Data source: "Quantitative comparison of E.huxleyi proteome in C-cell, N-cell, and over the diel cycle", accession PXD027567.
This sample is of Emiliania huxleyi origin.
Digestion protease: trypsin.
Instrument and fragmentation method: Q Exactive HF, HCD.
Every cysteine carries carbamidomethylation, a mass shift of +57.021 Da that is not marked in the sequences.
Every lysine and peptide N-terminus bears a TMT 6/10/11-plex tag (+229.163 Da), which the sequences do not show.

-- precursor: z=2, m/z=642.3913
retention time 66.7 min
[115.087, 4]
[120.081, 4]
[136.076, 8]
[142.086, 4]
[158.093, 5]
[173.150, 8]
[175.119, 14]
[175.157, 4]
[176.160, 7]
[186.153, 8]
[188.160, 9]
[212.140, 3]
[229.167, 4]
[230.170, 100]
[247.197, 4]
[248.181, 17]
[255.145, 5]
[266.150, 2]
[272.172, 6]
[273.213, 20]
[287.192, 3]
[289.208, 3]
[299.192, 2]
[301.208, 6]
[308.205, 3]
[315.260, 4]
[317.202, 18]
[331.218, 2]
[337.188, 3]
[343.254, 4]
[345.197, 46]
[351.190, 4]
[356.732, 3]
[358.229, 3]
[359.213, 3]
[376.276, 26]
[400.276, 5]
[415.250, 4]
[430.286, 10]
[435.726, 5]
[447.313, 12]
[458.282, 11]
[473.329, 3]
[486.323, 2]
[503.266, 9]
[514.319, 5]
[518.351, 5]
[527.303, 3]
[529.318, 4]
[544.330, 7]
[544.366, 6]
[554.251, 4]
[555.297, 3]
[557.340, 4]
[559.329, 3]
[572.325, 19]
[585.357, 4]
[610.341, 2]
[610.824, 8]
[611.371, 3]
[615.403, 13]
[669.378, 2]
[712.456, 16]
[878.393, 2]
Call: DLNPPAAK
Estimated confidence: 99%
Modified residues: only the fixed ones
Precursor mass error: +2.3 ppm
Cleavages seen: 7 of 7
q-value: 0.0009
Source protein: Nucleoside-diphosphate kinase (EMIHUDRAFT_451959, R1DXV0)
Precursor neutral mass: 1282.768 Da
Fragment annotation: intact tag at 230.170, b1 at 345.197, y1 at 376.276, b3 at 572.325, a1 at 317.202, y5 at 712.456, y4 at 615.403, y2 at 447.313, b2 at 458.282, a2 at 430.286, a3 at 544.330, y3 at 518.351, y5++ at 356.732, b3-NH3 at 555.297, int(PPAA) at 337.188, y4++ at 308.205, b4 at 669.378, int(PPA) at 266.150